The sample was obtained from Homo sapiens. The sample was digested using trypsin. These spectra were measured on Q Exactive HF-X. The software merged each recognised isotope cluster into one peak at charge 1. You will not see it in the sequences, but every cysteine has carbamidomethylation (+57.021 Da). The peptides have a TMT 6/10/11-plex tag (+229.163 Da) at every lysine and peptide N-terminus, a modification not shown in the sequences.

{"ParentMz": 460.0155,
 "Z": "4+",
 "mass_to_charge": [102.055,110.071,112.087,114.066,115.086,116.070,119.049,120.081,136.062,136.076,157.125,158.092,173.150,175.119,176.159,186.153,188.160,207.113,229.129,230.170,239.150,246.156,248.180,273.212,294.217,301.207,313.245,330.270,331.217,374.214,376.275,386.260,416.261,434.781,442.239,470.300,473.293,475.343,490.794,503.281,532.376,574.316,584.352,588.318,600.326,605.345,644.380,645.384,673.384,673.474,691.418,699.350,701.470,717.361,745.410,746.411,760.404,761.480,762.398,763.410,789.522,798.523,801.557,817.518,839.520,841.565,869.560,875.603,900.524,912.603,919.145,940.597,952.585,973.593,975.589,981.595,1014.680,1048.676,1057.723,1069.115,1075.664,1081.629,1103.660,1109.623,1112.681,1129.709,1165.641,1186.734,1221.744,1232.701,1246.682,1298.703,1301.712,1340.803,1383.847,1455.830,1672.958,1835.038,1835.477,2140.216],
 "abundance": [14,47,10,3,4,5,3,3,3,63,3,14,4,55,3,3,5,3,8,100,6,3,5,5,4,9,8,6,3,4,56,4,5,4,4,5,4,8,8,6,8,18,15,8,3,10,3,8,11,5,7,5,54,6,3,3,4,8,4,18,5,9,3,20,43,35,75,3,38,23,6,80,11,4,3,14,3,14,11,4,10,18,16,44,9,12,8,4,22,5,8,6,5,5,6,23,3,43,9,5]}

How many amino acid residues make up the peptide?
It has 10 residues.

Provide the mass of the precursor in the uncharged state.
1836.033 Da, i.e. (m/z − 1.00728) × 4.

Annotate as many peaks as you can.
376.275 is y1+ +K; 246.156 is y2++ +D; 605.345 is y3+ +N; 294.217 is b1++ +K; 701.470 is b2+ +N; 798.523 is b3+ +P; 869.560 is b4+ +A; 940.597 is b5+ +A; 1103.660 is b6+ +Y; 1232.701 is b7+ +E; 473.293 is y2-H2O+; 588.318 is y3-NH3+; 717.361 is y4-NH3+; 673.474 is a2+; 841.565 is a4+; 912.603 is a5+; 1075.664 is a6+; 102.055 is E immonium; 136.076 is Y immonium; 230.170 is whole tag

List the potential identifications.
KNPAAYENDK
Chance of being right: 99%

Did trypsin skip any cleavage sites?
Total missed: 1 (after K1).